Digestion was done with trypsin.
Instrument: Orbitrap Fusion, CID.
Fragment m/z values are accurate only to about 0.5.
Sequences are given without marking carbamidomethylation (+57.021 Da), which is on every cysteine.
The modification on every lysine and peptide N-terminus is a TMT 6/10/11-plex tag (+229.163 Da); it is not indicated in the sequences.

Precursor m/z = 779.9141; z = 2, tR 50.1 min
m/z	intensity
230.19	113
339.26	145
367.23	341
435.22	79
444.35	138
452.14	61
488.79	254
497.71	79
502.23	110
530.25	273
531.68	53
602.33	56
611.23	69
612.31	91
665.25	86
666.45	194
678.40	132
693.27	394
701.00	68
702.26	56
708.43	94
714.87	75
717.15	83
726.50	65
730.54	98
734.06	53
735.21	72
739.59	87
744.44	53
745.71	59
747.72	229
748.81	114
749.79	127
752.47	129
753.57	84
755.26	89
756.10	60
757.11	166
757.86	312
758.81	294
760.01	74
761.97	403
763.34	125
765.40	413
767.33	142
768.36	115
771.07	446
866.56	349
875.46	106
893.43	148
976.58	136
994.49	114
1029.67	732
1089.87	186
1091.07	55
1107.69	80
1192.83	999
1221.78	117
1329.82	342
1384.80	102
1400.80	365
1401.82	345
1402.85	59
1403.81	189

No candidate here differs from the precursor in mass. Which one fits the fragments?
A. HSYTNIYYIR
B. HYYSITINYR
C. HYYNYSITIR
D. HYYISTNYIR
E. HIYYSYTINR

It is B, HYYSITINYR.

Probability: 0.99
Peak labels:
a1	339.26
b1	367.23
y3-17	435.22
y3	452.14
b6^2+	497.71
a2	502.23
b2	530.25
a3	665.25
y5	666.45
b3	693.27
a4	752.47
prec-18^2+	771.07
y7	866.56
b5-18	875.46
b5	893.43
b6-18	976.58
b6	994.49
y8	1029.67
b7	1107.69
y9	1192.83
b8	1221.78
b9	1384.80